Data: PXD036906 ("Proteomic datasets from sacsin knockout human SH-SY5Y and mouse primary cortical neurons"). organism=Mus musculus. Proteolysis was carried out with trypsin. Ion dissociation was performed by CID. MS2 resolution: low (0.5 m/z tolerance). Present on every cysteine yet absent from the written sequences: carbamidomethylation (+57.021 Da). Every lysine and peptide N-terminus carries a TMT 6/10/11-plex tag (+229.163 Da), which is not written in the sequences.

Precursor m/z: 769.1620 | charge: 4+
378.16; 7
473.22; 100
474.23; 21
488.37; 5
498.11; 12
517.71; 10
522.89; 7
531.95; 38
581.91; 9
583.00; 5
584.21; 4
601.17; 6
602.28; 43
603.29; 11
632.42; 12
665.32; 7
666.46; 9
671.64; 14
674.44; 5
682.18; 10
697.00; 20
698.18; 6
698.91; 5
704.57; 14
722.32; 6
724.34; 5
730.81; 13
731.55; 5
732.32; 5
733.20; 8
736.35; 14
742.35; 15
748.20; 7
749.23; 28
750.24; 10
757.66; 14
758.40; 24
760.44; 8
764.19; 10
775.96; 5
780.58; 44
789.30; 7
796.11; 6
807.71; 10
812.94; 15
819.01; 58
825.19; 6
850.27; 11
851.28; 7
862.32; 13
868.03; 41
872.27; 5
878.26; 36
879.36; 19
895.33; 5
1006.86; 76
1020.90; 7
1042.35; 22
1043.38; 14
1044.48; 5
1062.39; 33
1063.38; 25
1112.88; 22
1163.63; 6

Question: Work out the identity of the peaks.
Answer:
* 473.22 = y(2)
* 602.28 = y(3)
* 749.23 = y(4)
* 850.27 = y(5)
* 517.71 = y(7)^2
* 758.40 = y(12)^2
* 807.71 = y(13)^2
* 1006.86 = y(17)^2
* 601.17 = b(4)
* 764.19 = b(5)
* 1062.39 = b(8)
* 730.81 = b(12)^2
* 780.58 = b(13)^2
* 1112.88 = b(20)^2
* 878.26 = b(6) or b(15)^2
* 474.23 = y(2) 13C
* 603.29 = y(3) 13C
* 750.24 = y(4) 13C
* 851.28 = y(5) 13C
* 1063.38 = b(8) 13C

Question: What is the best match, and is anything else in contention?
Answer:
1. TNVGYNPSPGDEVPVQGVAITFEPK, 99%

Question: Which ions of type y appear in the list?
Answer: y2, y3, y4, y5, y7, y12, y13 and y17.